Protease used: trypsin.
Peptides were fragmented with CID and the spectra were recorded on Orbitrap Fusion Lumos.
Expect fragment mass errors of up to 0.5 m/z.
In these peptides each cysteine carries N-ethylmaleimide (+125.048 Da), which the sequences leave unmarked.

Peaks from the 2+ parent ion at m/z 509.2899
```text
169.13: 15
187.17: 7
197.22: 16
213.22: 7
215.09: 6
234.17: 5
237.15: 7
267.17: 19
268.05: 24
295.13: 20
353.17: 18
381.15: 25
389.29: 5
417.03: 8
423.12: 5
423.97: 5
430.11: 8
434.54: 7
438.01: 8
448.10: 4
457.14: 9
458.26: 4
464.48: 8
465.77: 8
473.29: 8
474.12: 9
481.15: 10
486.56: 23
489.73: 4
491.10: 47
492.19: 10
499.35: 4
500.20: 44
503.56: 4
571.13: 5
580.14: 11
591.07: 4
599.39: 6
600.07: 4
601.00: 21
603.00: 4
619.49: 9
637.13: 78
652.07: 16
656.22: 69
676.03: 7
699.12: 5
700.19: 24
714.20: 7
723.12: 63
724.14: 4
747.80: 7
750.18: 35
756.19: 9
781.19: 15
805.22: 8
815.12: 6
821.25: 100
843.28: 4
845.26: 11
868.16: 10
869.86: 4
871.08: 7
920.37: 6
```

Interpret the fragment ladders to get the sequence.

For the precursor at m/z 509.2899 in charge state 2+, the neutral mass is 1016.565 Da.

y ladder, starting at 19.018 for water plus a proton, read from the C-terminus:
y ion 417.03: +398.01 = a gap (residues unknown)
y ion 580.14: +163.11 = Y
y ion 637.13: +56.99 = G
y ion 750.18: +113.05 = L/I
y ion 821.25: +71.07 = A
y ion 920.37: +99.12 = V
Remaining mass between the last y ion and MH+: 97.20 = P

From a start of one proton (1.007), the b ions read from the N-terminal end:
b ion 268.05: +267.04 = a gap (residues unknown)
b ion 381.15: +113.10 = L/I
b ion 438.01: +56.86 = G
b ion 601.00: +162.99 = Y
b ion 714.20: +113.20 = L/I
b ion 843.28: +129.08 = E
MH+ less water exceeds the last b ion by 156.28, corresponding to R

PVAIGYLER, calculated mass 1016.565 Da, is the peptide that was matched. Caveat: nothing in these steps tells L from I.

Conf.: 0.99
Ions assigned: 417.03 y3, 580.14 y4, 637.13 y5, 750.18 y6, 821.25 y7, 920.37 y8, 268.05 b3, 381.15 b4, 438.01 b5, 601.00 b6, 714.20 b7, 843.28 b8, 169.13 a2, 500.20 precursor-H2O^2